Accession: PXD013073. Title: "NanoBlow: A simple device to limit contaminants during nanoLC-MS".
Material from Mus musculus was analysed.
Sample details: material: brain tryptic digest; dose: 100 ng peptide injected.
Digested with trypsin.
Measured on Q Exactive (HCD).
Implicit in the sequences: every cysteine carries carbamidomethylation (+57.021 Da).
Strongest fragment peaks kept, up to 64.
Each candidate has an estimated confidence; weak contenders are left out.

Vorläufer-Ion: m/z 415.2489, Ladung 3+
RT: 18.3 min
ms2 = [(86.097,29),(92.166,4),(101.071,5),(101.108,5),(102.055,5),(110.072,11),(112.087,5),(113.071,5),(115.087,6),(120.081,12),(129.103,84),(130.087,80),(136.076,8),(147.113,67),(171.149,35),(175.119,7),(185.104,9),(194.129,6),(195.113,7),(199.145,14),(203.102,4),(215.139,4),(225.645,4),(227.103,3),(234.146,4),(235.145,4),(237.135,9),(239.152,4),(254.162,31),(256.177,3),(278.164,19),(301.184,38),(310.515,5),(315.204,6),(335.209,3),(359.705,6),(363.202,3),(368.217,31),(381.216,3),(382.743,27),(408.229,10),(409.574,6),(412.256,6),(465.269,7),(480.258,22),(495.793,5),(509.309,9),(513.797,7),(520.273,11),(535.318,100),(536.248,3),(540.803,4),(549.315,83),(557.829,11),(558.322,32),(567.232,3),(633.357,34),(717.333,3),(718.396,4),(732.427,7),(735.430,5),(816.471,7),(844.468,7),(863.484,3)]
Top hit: PRPEVRPPPAK
How sure: 99%
Runners-up: none in contention
PTMs: none
Theoretical neutral mass: 1242.7197 Da
Precursor error: +4.2 ppm
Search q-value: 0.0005
Protein's organism: Mus musculus
Observed mass: 1242.725 Da
Assigned peaks:
129.103 y1-H2O
549.315 b10++
130.087 y1-NH3
147.113 y1
254.162 b2
368.217 b6++
382.743 y7++
480.258 b4
408.229 b7-NH3++
509.309 y5
237.135 b2-NH3
195.113 internal PP
513.797 b9++
465.269 b8++
412.256 y4
315.204 y3
359.705 b6-NH3++
409.574 prec-NH3+++
495.793 y9++
112.087 imm R-NH3
735.430 b6
101.108 imm K
102.055 imm E
718.396 b6-NH3
540.803 b10-NH3++
227.103 internal PE
256.177 internal VR
363.202 internal PPPA